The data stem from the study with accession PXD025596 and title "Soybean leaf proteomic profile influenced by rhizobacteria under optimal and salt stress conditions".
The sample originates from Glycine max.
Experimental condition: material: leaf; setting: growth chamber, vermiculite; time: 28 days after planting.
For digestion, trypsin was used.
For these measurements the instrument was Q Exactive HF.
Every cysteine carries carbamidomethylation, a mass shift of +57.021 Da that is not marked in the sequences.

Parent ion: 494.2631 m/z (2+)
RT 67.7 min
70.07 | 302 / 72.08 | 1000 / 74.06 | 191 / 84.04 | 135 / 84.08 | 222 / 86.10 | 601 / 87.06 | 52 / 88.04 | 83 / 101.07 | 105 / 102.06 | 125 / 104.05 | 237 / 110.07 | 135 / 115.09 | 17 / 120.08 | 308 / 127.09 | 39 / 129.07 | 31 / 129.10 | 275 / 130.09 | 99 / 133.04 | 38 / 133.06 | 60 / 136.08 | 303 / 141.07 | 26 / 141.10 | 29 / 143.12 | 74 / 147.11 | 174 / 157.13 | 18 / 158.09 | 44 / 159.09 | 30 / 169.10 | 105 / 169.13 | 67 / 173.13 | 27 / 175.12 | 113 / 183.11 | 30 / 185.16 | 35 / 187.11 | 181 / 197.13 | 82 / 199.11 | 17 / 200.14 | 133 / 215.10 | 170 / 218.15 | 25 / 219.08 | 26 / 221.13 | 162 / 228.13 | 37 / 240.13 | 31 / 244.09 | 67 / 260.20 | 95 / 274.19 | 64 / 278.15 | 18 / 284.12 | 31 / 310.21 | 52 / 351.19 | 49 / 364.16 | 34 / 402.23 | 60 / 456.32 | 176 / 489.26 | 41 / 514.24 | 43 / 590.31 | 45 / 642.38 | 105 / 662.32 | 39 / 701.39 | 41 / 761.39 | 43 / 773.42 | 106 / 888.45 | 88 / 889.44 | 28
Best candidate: VDMGEPVLK 99%
Modifications: none
Chemical formula: C43H74N10O14S
Intensity explained: 61%
Backbone bonds with an ion: 6 of 8
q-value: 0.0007
Order not fixed by the main ion series: G4-E5, P6-V7
Matched peaks: {"P immonium": 70.07, "V immonium": 72.08, "E-H2O immonium": 84.04, "K-NH3 immonium": 84.08, "L/I immonium": 86.10, "D immonium": 88.04, "E immonium": 102.06, "M immonium": 104.05, "y_1-H2O": 129.10, "y_1-NH3": 130.09, "y_1": 147.11, "int(PV-CO)": 169.13, "a_2": 187.11, "int(PV)": 197.13, "b_2": 215.10, "y_2": 260.20, "int(GEP)": 284.12, "int(PVL)": 310.21, "y_4": 456.32, "y_6": 642.38, "y_7": 773.42, "y_8": 888.45}